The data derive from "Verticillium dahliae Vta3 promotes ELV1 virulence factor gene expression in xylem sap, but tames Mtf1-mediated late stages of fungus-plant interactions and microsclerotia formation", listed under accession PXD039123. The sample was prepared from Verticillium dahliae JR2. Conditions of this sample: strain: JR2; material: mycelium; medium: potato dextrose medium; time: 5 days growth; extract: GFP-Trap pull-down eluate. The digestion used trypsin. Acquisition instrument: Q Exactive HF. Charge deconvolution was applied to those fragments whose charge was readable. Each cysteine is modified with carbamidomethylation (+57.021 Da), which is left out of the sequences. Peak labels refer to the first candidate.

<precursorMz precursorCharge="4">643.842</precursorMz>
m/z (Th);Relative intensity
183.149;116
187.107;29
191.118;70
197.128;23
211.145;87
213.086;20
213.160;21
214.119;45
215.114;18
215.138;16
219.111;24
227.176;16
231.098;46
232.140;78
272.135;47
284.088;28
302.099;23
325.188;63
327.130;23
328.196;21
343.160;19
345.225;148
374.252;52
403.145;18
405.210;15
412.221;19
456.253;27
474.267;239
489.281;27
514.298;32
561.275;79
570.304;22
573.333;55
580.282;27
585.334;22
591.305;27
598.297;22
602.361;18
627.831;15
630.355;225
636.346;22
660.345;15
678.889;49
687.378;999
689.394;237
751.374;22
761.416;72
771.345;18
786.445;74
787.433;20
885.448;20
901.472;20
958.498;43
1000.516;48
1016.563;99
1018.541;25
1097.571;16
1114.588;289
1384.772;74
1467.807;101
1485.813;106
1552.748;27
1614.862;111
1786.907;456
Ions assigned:
| m/z | ion |
|---|---|
| 687.38 | y7 |
| 1786.91 | b17 |
| 474.27 | y4 |
| 630.36 | y6 |
| 345.23 | y3 |
| 1614.86 | b15 |
| 1485.81 | b14 |
| 1467.81 | b14-H2O |
| 1016.56 | b9 |
| 561.28 | b5 |
| 232.14 | y2 |
| 1384.77 | b13 |
| 786.45 | y8 |
| 191.12 | int. FA-CO |
| 573.33 | y5 |
| 1000.52 | b20++ |
| 272.14 | b2 |
| 231.10 | int. TE |
| 214.12 | int. VGG |
| 958.50 | y10 |
| 187.11 | int. VS |
| 284.09 | int. EGD-H2O |
| 456.25 | y4-H2O |
| 219.11 | int. FA |
| 302.10 | int. EGD |
| 197.13 | int. TL-H2O |
| 636.35 | b12++ |
| 328.20 | y3-NH3 |
| 885.45 | b17-NH3++ |
| 901.47 | y9 |
| 213.09 | int. TE-H2O |
| 343.16 | int. GGVE |
| 215.11 | y2-NH3 |
| 403.15 | int. TEGD |
| 215.14 | int. TL |
| 627.83 | b12-NH3++ |
| 660.35 | b6 |
Top candidate: RDFAAVSLRPGTLTEGDVGGVELGR
Certainty: confident, 99%
PTMs: none | Chemical formula: C110H182N34O37 | Calculated mass: 2571.3405 Da | Cleavages seen: 16 of 24 | Neutral mass: 2571.339 Da | Order not fixed by the main ion series: R1-D2, F3-A5, S7-R9, P10-T12, G24-R25